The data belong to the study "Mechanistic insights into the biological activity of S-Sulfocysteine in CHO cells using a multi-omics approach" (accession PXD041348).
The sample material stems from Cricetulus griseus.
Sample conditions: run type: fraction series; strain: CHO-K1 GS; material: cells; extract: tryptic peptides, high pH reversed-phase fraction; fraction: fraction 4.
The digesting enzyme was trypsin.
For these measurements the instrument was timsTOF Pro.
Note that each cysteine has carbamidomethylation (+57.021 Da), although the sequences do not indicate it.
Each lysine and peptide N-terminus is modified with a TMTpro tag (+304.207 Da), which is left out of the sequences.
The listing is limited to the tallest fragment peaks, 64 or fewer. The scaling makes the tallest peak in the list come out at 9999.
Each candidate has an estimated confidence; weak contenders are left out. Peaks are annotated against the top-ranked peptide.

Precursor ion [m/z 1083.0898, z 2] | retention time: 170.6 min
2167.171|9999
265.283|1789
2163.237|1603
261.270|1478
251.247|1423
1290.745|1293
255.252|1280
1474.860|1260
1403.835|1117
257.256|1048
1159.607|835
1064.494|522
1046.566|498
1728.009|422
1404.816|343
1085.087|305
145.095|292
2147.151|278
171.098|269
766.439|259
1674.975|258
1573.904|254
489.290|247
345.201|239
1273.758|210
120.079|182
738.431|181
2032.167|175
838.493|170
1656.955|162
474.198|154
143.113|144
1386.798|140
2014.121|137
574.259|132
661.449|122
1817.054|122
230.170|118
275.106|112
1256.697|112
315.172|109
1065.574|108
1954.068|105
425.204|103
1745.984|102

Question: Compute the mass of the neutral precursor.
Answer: 2164.165 Da, i.e. (m/z − 1.00728) × 2.

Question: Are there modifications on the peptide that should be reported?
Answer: No modification to report.

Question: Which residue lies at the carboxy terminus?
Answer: Aspartate (D)

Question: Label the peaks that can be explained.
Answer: 766.439 [b4]; 1290.745 [b9]; 1403.835 [b10 +L]; 1474.860 [b11 +A]; 1573.904 [b12 +V]; 1674.975 [b13 +T]; 1745.984 [b14 +A]; 1817.054 [b15 +A]; 2032.167 [b17 +NT]; 1046.566 [b7-H2O]; 1386.798 [b10-NH3]; 1656.955 [b13-H2O]; 1728.009 [b14-H2O]; 2014.121 [b17-H2O]; 120.079 [F immonium]

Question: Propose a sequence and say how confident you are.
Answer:
* FISNPNSIILAVTAANTD | 0.99

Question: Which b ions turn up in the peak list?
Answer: b4, b9, b10, b11, b12, b13, b14, b15 and b17.

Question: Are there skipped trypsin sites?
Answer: Zero.

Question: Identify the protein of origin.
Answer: Dynamin-1-like protein (Dnm1l, A0A8C2QMP3), residues 186 to 203; it is shared, with other genes numbering 1.

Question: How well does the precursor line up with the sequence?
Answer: The calculated m/z comes out at 1083.0923, for an error of -2.3 ppm.